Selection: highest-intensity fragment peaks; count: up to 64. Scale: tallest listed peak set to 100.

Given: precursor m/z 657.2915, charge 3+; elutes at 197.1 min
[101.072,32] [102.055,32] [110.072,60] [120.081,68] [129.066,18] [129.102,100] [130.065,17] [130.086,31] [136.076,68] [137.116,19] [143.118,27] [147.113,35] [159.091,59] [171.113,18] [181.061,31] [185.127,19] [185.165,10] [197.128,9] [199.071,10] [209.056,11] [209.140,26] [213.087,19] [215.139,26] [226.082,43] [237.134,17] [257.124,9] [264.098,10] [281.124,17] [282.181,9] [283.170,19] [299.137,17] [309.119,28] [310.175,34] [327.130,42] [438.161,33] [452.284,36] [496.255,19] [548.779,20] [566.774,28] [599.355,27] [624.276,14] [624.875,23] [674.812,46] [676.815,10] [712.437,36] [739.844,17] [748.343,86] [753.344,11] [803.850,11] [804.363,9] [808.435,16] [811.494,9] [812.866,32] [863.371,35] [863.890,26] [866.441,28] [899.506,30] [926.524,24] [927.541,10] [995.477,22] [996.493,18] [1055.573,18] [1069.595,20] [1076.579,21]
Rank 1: ENTEFTDHELQEWYK picked at isotope +1
ID confidence: 0.90
Elemental formula: C88H121N21O31 | Cleavages seen: 9 of 14 | From protein: Hippocalcin-like protein 1 (HPCAL1, P37235) | Position in protein: 18-32 | Neutral mass: 1968.853 Da (M+1 peak)
Peak labels: 129.102 = y_1-H2O; 748.343 = y_11²⁺; 136.076 = Imm-Y; 120.081 = Imm-F; 110.072 = Imm-H; 159.091 = Imm-W; 674.812 = y_10²⁺; 226.082 = b_2-H2O; 327.130 = b_3-H2O; 147.113 = y_1; 310.175 = y_2; 101.072 = Imm-Q; 102.055 = a_1; 812.866 = y_12²⁺; 130.086 = y_1-NH3; 866.441 = y_6; 566.774 = y_8²⁺; 995.477 = y_7; 496.255 = y_3; 804.363 = y_12-NH3²⁺

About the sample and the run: The sample material stems from Homo sapiens. Experimental condition: strain: HCT116; material: cells; medium: SILAC RPMI 1640 with dialysed fetal bovine serum; method: triple SILAC, Q Exactive DDA Top12 proteome. Enzyme used for proteolysis: trypsin. These are HCD spectra.